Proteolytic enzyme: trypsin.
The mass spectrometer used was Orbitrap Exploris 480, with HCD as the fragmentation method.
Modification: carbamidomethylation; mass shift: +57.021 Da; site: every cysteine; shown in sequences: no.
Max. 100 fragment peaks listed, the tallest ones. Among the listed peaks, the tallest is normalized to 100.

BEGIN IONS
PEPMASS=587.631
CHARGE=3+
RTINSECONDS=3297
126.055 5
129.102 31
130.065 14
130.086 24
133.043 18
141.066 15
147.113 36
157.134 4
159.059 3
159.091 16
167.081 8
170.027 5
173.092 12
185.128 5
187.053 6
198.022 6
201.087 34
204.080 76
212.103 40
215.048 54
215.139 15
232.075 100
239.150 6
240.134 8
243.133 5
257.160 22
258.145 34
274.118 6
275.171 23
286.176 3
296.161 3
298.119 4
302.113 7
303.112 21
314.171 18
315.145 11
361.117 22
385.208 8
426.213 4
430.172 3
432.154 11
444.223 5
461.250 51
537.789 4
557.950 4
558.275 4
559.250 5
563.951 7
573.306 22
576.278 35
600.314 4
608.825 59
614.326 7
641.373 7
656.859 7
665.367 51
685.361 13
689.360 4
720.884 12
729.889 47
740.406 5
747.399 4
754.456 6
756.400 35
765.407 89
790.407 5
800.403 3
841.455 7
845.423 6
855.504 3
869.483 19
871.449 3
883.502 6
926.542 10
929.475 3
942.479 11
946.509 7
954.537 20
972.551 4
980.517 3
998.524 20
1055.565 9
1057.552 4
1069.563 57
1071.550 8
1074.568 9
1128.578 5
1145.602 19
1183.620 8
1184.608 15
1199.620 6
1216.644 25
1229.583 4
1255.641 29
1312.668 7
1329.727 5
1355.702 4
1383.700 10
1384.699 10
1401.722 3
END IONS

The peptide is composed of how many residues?
The peptide is 15 residues long.

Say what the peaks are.
* 129.102 = y1-H2O
* 130.086 = y1-NH3
* 133.043 = Imm-C(cam)
* 147.113 = y1
* 157.134 = int(IA-CO)
* 159.091 = Imm-W
* 173.092 = int(AE-CO)
* 185.128 = int(IA)
* 201.087 = int(AE)
* 204.080 = a2
* 215.139 = int(TI)
* 232.075 = b2
* 243.133 = int(EI)
* 257.160 = y2-H2O
* 258.145 = y2-NH3
* 274.118 = int(N[Deamidated]W-CO)
* 275.171 = y2
* 296.161 = int(AEI-H2O)
* 302.113 = int(N[Deamidated]W)
* 303.112 = b3
* 314.171 = int(AEI)
* 315.145 = int(WQ)
* 361.117 = int(CAE)
* 385.208 = int(AEIA)
* 430.172 = int(N[Deamidated]WQ)
* 432.154 = b4
* 444.223 = y3-NH3
* 461.250 = y3
* 537.789 = y8++
* 559.250 = y4-NH3
* 563.951 = y14+++
* 573.306 = y9++
* 576.278 = y4
* 600.314 = y10-NH3++
* 608.825 = y10++
* 656.859 = y11-NH3++
* 665.367 = y11++
* 689.360 = y5
* 720.884 = y12-H2O++
* 729.889 = y12++
* 756.400 = y13-H2O++
* 765.407 = y13++
* 790.407 = y6
* 845.423 = y14++
* 929.475 = y7-NH3
* 946.509 = y7
* 1057.552 = y8-NH3
* 1074.568 = y8
* 1128.578 = y9-NH3
* 1145.602 = y9
* 1199.620 = y10-NH3
* 1216.644 = y10
* 1329.727 = y11

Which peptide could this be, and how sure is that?
ACAEIAAQRTIN[Deamidated]WQK [99%]